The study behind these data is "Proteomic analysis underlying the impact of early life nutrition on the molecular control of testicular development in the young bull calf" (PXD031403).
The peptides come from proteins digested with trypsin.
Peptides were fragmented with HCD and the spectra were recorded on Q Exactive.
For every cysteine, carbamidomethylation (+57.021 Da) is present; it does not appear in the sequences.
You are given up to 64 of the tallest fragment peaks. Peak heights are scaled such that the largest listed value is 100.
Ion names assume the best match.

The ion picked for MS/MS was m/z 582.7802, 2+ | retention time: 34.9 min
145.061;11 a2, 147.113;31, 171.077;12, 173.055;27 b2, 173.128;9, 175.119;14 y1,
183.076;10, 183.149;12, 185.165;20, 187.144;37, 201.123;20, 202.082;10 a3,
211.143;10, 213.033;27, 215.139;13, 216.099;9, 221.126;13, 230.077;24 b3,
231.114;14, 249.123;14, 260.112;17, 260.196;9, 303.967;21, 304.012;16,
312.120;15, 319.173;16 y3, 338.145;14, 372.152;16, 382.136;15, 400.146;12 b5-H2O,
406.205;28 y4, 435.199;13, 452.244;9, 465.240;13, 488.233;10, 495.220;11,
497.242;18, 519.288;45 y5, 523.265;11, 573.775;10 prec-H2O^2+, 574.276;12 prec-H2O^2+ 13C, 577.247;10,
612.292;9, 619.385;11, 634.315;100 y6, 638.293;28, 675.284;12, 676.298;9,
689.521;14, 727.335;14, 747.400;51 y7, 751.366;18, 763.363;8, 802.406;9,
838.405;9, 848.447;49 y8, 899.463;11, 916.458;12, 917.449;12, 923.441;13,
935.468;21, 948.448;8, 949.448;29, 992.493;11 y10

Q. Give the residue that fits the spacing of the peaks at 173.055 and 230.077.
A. A gap of 57.022 fits glycine (G), residue mass 57.021.

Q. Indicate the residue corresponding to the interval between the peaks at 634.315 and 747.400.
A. The spacing of 113.085 matches leucine or isoleucine (L/I), whose residue mass is 113.084.

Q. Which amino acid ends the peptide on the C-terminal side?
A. Arginine, i.e. R.

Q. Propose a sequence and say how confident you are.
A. DGGSTLDLSGSR 0.99

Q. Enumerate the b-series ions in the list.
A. b2 and b3.